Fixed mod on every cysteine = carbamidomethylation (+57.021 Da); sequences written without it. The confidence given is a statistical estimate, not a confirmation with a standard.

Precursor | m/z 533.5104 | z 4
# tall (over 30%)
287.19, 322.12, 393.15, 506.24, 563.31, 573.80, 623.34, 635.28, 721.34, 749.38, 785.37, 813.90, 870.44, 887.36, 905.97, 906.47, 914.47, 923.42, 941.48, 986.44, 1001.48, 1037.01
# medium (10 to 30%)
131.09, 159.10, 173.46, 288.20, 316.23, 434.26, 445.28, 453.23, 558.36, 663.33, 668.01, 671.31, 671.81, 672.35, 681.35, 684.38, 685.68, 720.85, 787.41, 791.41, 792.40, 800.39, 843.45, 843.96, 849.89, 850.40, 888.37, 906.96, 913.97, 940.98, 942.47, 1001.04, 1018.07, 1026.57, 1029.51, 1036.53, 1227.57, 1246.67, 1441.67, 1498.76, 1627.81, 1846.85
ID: SGCAIEDHVIAGNVEEFRK
How sure: 99%
Alternatives: none close
Calculated monoisotopic mass: 2130.0164 Da | Precursor error: -1.8 ppm | Explained intensity: 65% | Bonds covered: 13 of 18 | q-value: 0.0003 | From protein: Cysteine protease ATG4C (Atg4c, Q811C2) | Species: Mus musculus | Observed mass: 2130.012 Da
Peak labels: z(1) 131.09, z(2) 287.19, z(2)+H 288.20, c(3) 322.12, c(4) 393.15, z(3) 434.26, z(7)^2 453.23, c(5) 506.24, z(4) 563.31, z(10)^2 573.80, z(11)^2 623.34, c(6) 635.28, c(13)^2 671.31, c(13)^2 M+1 671.81, c(14)^2 720.85, c(14)^2 M+1 721.34, z(13)^2 749.38, c(15)^2 785.37, z(6) 791.41, z(14)^2 813.90, c(16)^2 849.89, z(15)^2 870.44, c(8) 887.36, z(16)^2 905.97, z(7)+H 906.47, c(17)^2 923.42, c(9) 986.44, c(18)^2 1001.48, c(12) 1227.57, z(13)+H 1498.76, z(14)+H 1627.81

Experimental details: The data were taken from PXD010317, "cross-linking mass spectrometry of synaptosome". The sample was sourced from Mus musculus. Cross-linking mass spectrometry with the MS-cleavable cross-linker DSSO was used to map protein-protein interactions and complex architecture in synaptosome and microsome fractions from mouse hippocampus and cerebellum. Each preparation was fractionated by strong cation exchange and the later, higher-charged fractions were analysed by LC-MS. The sample: run type: fraction series; strain: C57BL/6; material: hippocampus; extract: synaptosome fraction; treatment: DSSO cross-linking; fraction: SCX fraction 17. For digestion, trypsin was used. MS/MS on LTQ Orbitrap Elite, fragmentation by ETD.